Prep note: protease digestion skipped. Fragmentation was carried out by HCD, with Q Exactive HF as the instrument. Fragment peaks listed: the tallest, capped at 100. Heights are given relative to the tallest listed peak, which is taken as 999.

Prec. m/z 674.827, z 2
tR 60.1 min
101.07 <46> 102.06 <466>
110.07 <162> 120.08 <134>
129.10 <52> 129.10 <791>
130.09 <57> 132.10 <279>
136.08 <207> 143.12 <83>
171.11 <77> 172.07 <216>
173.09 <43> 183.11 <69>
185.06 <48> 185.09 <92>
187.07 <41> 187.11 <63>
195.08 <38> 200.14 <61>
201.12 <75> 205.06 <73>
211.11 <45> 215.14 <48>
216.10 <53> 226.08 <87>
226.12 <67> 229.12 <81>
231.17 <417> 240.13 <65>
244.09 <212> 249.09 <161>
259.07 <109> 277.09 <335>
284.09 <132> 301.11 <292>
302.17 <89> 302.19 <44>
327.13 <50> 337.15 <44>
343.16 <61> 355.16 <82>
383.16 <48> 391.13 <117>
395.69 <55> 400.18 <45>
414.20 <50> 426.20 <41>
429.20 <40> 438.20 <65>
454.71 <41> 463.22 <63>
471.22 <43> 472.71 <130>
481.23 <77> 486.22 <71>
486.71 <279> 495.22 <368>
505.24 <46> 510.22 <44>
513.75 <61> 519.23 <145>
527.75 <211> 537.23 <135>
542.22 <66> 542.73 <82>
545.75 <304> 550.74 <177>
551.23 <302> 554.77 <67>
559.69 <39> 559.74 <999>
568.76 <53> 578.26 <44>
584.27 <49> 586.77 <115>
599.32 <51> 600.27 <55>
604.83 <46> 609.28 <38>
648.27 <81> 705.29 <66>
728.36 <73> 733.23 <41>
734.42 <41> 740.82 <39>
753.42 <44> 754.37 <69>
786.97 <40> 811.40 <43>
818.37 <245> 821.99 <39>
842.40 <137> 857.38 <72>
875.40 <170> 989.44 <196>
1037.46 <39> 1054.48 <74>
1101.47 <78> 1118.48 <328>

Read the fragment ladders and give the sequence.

The precursor ion at m/z 674.827 carries charge 2+, so its neutral mass is 1347.639 Da.

b series, N-terminal residue first, counted from a proton (1.007):
b2 277.09: +276.08 = a gap (could be E + M(+15.99), in either order)
b3 391.13: +114.04 = N
b4 519.23: +128.10 = K
b5 648.27: +129.04 = E
b6 705.29: +57.02 = G
b7 818.37: +113.08 = L/I
b8 875.40: +57.03 = G
b9 989.44: +114.04 = N
b10 1118.48: +129.04 = E
From the final b ion to the whole peptide (MH+ minus water): 212.16 = a gap (could be L/I + V, in either order)

Partial sequence: {276.08}NKEGLGNE{212.16}. Leu and Ile weigh the same, so both are written L.

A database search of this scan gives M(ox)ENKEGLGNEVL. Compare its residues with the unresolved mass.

- M(ox)E: calculated 276.078, observed 276.08
- VL: calculated 212.152, observed 212.16
Calculated mass 1347.634 Da; observed 1347.639 Da.

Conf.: 0.99
Peaks accounted for:
559.74 → b10^2
102.06 → imm(E)
231.17 → y2
495.22 → b9^2
277.09 → b2
1118.48 → b10
551.23 → b10-17^2
301.11 → int GNE
132.10 → y1
486.71 → b9-17^2
818.37 → b7
172.07 → int GN
244.09 → int EN
989.44 → b9
550.74 → b10-18^2
875.40 → b8
249.09 → a2
519.23 → b4
391.13 → b3
259.07 → b2-18
226.08 → int EN-18
143.12 → int GL-28
648.27 → b5
229.12 → int EV
171.11 → int GL
201.12 → int EV-28
1054.48 → b10-64
857.38 → b8-18
486.22 → b9-18^2
754.37 → b7-64
705.29 → b6
438.20 → b8^2
343.16 → int NEV
600.27 → b11-18^2
216.10 → int EN-28
327.13 → b3-64
414.20 → int LGNE
584.27 → b5-64
400.18 → int GNEV
211.11 → int EV-18
811.40 → b8-64
187.07 → int EG
429.20 → b8-18^2
609.28 → b11^2